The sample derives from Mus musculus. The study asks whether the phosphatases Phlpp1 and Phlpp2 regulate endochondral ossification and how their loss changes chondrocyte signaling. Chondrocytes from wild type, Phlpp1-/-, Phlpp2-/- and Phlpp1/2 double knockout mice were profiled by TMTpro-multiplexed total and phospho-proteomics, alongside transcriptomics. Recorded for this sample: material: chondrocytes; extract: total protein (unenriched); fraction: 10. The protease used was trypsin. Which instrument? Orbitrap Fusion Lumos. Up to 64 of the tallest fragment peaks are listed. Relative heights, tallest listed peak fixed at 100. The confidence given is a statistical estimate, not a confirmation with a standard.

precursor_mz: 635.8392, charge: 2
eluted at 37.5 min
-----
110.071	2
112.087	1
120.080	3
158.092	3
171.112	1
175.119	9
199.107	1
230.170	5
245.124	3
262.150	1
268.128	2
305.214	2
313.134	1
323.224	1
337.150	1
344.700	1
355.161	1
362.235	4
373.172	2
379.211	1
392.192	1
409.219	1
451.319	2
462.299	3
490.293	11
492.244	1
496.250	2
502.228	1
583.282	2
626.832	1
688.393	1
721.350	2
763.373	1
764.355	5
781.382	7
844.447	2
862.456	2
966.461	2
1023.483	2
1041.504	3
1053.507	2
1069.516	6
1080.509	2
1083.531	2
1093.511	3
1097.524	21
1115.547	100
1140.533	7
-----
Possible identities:
1. (tmtpro)-GQPTSSFSR: 0.99
PTMs: a TMTpro tag on the N-terminus; Theoretical neutral mass: 1269.6638 Da; Matched intensity: 28%; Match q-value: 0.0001; Protein match: Transcription elongation factor SPT6 (Supt6h, Q62383); Residues: 342-350; Taxon: Mus musculus
Peak labels:
* 112.087 = R-NH3 immonium
* 120.080 = F immonium
* 158.092 = y1-NH3+
* 175.119 = y1+
* 245.124 = y2-NH3+
* 262.150 = y2+
* 305.214 = whole tag
* 362.235 = b1+
* 373.172 = PTSS internal
* 392.192 = y3-NH3+
* 409.219 = y3+
* 462.299 = a2+
* 490.293 = b2+
* 496.250 = y4+
* 583.282 = y5+
* 626.832 = precursor-H2O++
* 688.393 = b4+
* 763.373 = y7-H2O+
* 764.355 = y7-NH3+
* 781.382 = y7+
* 844.447 = b6-H2O+
* 862.456 = b6+